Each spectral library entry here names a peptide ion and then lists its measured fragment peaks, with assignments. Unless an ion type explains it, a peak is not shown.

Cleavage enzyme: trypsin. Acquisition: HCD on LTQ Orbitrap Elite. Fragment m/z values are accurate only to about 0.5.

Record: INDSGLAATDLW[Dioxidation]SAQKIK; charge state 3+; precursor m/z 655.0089
  m_z:868.67; y:100; ann:y16++
  m_z:925.71; y:98; ann:y17++
  m_z:674.45; y:54; ann:y6
  m_z:767.68; y:49; ann:y14++
  m_z:646.61; y:35; ann:y11++
  m_z:228.15; y:31; ann:b2
  m_z:682.33; y:27; ann:y12++
  m_z:810.98; y:22; ann:y15++
  m_z:892.52; y:18; ann:y7
  m_z:739.26; y:18; ann:y13++
  m_z:1120.66; y:18; ann:y9
  m_z:758.60; y:18; ann:y14-H2O++
  m_z:1363.84; y:16; ann:y12
  m_z:645.64; y:16; ann:b12++
  m_z:611.33; y:16; ann:y10++
  m_z:587.61; y:16; ann:y5
  m_z:1221.76; y:15; ann:y10
  m_z:675.40; y:15; ann:y6 isotope
  m_z:1364.76; y:15; ann:y12 isotope
  m_z:260.17; y:15; ann:y2
Confidence in the match: 0.90